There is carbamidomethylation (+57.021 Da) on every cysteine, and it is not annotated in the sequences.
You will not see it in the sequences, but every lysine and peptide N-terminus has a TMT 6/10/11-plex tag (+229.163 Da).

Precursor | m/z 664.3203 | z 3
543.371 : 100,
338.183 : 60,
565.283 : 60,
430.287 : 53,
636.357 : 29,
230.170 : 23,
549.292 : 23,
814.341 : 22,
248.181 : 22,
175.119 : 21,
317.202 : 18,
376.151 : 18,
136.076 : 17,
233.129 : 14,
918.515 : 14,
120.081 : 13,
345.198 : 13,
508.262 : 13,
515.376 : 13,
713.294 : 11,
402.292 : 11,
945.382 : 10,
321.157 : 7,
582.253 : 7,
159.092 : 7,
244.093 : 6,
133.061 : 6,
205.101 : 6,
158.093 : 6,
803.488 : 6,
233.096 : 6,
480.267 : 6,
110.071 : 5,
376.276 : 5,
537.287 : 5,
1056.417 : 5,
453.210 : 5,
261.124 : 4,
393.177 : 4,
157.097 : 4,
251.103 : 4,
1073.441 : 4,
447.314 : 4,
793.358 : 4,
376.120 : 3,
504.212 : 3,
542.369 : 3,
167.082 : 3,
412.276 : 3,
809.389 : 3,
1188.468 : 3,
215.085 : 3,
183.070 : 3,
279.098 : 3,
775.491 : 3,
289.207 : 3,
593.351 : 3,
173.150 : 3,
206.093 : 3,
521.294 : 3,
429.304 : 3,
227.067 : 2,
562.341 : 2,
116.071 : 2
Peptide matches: {"SLLPYDQMTMEDYR": 0.99}
Mods: only the fixed ones
Elemental formula: C84[13C]4H136N19[15N]O28S2
Theoretical neutral mass: 1989.9379 Da
Species: Drosophila melanogaster
Residues the ladder does not order: P4-Y5
Peaks accounted for:
136.076: imm(Y)
158.093: y1-NH3
175.119: y1
205.101: internal MT-CO
215.085: internal MT-H2O
230.170: tag ion
233.096: internal MT
233.129: internal PY-CO
244.093: internal DQ
251.103: internal YD-CO
261.124: internal PY
279.098: internal YD
289.207: a1
317.202: b1
321.157: y2-NH3
338.183: y2
376.120: internal MED
376.151: internal PYD
402.292: a2
412.276: b2-H2O
430.287: b2
453.210: y3
504.212: internal PYDQ
515.376: a3
543.371: b3
582.253: y4
713.294: y5
775.491: a5
803.488: b5
814.341: y6
918.515: b6
945.382: y7
1056.417: y8-NH3
1073.441: y8
1188.468: y9

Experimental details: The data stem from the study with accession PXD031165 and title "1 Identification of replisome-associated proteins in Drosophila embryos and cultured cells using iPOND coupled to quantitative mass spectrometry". Sample: Drosophila melanogaster. Sample conditions: extract: iPOND streptavidin pull-down of EdU-labelled nascent chromatin; multiplexed conditions: EdU pulse and thymidine chase replicates. Cleaved with trypsin. Fragmentation by HCD.